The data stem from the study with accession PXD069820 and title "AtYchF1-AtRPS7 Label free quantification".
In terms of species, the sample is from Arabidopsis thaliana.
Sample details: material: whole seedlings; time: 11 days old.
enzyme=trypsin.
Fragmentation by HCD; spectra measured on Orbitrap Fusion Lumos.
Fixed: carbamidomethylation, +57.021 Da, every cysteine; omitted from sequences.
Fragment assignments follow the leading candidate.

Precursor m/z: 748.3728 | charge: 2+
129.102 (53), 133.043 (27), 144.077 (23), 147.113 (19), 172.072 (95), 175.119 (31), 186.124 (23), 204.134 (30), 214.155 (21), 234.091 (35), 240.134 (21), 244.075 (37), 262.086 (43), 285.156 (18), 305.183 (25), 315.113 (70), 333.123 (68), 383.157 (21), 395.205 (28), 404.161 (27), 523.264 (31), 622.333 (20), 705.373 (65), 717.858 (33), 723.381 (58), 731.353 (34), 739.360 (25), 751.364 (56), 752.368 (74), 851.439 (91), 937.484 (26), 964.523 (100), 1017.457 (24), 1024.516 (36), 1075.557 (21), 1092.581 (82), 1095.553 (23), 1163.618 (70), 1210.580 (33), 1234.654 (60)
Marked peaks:
  133.043 a1
  175.119 y1
  234.091 a2
  244.075 b2-H2O
  262.086 b2
  285.156 VQG internal
  315.113 b3-H2O
  333.123 b3
  395.205 y3
  404.161 b4
  523.264 y4
  622.333 y5
  705.373 y6-H2O
  723.381 y6
  739.360 precursor-H2O^2
  851.439 y7
  964.523 y8
  1075.557 y9-NH3
  1092.581 y9
  1163.618 y10
  1234.654 y11
Sequence: CTAAQLQTVQGYR (confidence 99%)
Calculated mass: 1494.7249 Da
Backbone bonds with an ion: 10 of 12
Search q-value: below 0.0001
Order not shown by the fragments: C1-T2, G11-Y12